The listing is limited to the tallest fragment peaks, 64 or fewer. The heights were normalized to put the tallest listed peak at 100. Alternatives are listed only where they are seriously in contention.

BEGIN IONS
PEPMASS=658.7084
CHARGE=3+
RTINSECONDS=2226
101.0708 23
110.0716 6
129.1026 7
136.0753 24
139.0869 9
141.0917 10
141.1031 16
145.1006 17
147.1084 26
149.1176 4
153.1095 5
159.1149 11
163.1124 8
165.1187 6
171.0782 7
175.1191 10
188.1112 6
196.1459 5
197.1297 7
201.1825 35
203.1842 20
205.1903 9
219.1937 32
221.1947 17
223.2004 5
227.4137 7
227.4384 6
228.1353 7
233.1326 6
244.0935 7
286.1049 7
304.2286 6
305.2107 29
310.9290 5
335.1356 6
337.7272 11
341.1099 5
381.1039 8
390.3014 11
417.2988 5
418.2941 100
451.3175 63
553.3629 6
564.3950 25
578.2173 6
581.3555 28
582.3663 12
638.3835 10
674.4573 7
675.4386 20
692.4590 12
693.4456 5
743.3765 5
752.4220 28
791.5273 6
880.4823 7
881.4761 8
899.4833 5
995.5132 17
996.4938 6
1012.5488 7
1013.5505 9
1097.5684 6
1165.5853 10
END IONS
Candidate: (itraq8)-IYGNQDTSVQLK(itraq8) (99%)
PTMs: an iTRAQ 8-plex tag on the N-terminus and an iTRAQ 8-plex tag on K12
Molecular formula: C73[13C]14H144N22[15N]2O27
Precursor mass error: -0.5 ppm
Intensity explained: 51%
Precursor neutral mass: 1973.103 Da
Residues whose order the peaks leave open: T7-S8
Ions assigned:
ion	m/z
y1	451.3175
y2	564.3950
y3	692.4590
y4	791.5273
b1	418.2941
b2	581.3555
b3	638.3835
b4	752.4220
b5	880.4823
b6	995.5132
y3-NH3	675.4386
b8-H2O	1165.5853
a1	390.3014
a2	553.3629
int(VQ)	228.1353
int(QD)	244.0935
int(YGN)	335.1356
imm. Q	101.0708
imm. Y	136.0753
cleaved tag	305.2107

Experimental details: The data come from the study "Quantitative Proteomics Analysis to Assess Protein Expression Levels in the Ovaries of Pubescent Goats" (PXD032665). The specimen is from Capra hircus. Conditions of this sample: strain: Anhui white goat; material: ovary; itraq mix: prepubertal and pubertal ovaries. enzyme=trypsin. What were the spectra measured on? Q Exactive HF.